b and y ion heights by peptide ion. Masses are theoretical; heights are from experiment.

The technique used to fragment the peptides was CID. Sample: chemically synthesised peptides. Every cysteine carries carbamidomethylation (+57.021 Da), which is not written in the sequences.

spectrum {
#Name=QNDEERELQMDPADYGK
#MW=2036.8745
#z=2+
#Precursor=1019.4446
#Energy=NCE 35
358.136(1) <b3>
367.198(19) <y3>
482.225(4) <y4>
487.178(1) <b4>
512.724(1) <y9++>
553.262(1) <y5>
616.221(1) <b5>
633.787(1) <y11++>
637.278(1) <b10++>
650.314(100) <y6>
694.791(2) <b11++>
711.838(1) <y12++>
765.341(5) <y7>
772.322(1) <b6>
776.359(4) <y13++>
840.880(11) <y14++>
896.382(4) <y8>
898.394(3) <y15++>
901.365(1) <b7>
946.392(6) <b16++>
955.415(9) <y16++>
1014.449(1) <b8>
1024.440(1) <y9>
1137.525(2) <y10>
1142.507(2) <b9>
1266.567(1) <y11>
1273.548(5) <b10>
1388.575(53) <b11>
1422.668(1) <y12>
1551.711(2) <y13>
1556.665(1) <b13>
1671.692(10) <b14>
1680.753(1) <y14>
1795.780(1) <y15>
1834.755(1) <b15>
1909.823(1) <y16>
}

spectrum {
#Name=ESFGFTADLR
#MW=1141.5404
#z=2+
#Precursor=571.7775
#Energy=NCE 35
175.119(17) <y1>
217.082(6) <b2>
288.161(100) <y5++>
288.203(100) <y2>
361.695(1) <y6++>
364.150(4) <b3>
390.206(3) <y7++>
403.230(90) <y3>
421.172(6) <b4>
463.740(49) <y8++>
474.267(63) <y4>
507.256(4) <y9++>
575.315(6) <y5>
669.288(4) <b6>
722.383(42) <y6>
740.325(4) <b7>
779.405(42) <y7>
855.352(16) <b8>
926.473(19) <y8>
968.436(5) <b9>
1013.505(1) <y9>
}

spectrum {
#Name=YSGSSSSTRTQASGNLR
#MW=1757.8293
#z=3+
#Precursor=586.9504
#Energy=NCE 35
175.119(1) <y1>
201.627(1) <y3++>
230.137(1) <y4++>
251.103(11) <b2>
273.653(1) <y5++>
288.203(1) <y2>
308.124(1) <b3>
309.172(1) <y6++>
373.201(1) <y7++>
395.156(3) <b4>
402.246(1) <y3>
423.725(1) <y8++>
457.204(2) <b9++>
459.267(3) <y4>
482.188(2) <b5>
501.776(4) <y9++>
507.728(1) <b10++>
546.299(6) <y5>
552.299(8) <y10++>
569.220(9) <b6>
571.757(5) <b11++>
595.815(12) <y11++>
607.276(2) <b12++>
617.337(7) <y6>
639.331(17) <y12++>
650.792(2) <b13++>
656.252(1) <b7>
679.303(1) <b14++>
682.847(18) <y13++>
726.363(8) <y14++>
736.324(1) <b15++>
754.874(100) <y15++>
757.300(1) <b8>
792.866(1) <b16++>
798.390(32) <y16++>
846.443(1) <y8>
913.401(1) <b9>
1002.544(1) <y9>
1014.449(1) <b10>
1103.592(1) <y10>
1142.507(1) <b11>
1190.624(1) <y11>
1277.656(1) <y12>
}

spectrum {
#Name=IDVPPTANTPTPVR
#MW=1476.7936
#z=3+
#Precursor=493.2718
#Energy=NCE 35
175.119(5) <y1>
186.124(3) <y3++>
229.118(57) <b2>
274.187(4) <y2>
285.174(17) <y5++>
328.187(100) <b3>
335.698(38) <y6++>
371.240(13) <y3>
425.239(15) <b4>
428.238(8) <y8++>
472.288(39) <y4>
478.762(19) <y9++>
522.292(3) <b5>
527.288(8) <y10++>
569.341(44) <y5>
575.814(65) <y11++>
623.340(13) <b6>
625.349(39) <y12++>
670.388(25) <y6>
682.862(9) <y13++>
694.377(11) <b7>
784.431(2) <y7>
808.420(6) <b8>
855.468(2) <y8>
909.468(5) <b9>
956.516(1) <y9>
}

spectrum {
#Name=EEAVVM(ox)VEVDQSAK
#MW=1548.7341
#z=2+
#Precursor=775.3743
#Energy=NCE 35
218.150(1) <y2>
259.092(3) <b2>
305.182(8) <y3>
330.130(9) <b3>
429.198(16) <b4>
433.241(11) <y4>
438.227(1) <y8++>
528.266(14) <b5>
548.267(40) <y5>
561.279(24) <y10++>
610.813(10) <y11++>
646.332(26) <y12++>
647.336(30) <y6>
675.302(18) <b6>
875.447(53) <y8>
903.413(11) <b8>
1002.481(17) <b9>
1022.482(94) <y9>
1117.508(7) <b10>
1121.551(100) <y10>
1220.619(14) <y11>
1245.567(5) <b11>
1291.656(7) <y12>
1332.599(3) <b12>
1403.636(5) <b13>
}

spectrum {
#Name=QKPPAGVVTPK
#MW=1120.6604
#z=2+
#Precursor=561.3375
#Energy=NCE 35
244.166(3) <y2>
257.161(3) <b2>
261.655(1) <b5++>
272.179(1) <y5++>
290.166(1) <b6++>
336.208(1) <y7++>
339.700(1) <b7++>
345.213(1) <y3>
354.214(1) <b3>
384.734(1) <y8++>
389.235(1) <b8++>
433.261(26) <y9++>
444.282(2) <y4>
488.285(3) <b10++>
497.308(3) <y10++>
522.303(2) <b5>
543.350(13) <y5>
600.372(1) <y6>
671.409(1) <y7>
768.461(2) <y8>
777.462(1) <b8>
865.514(100) <y9>
878.509(2) <b9>
975.562(2) <b10>
993.609(1) <y10>
}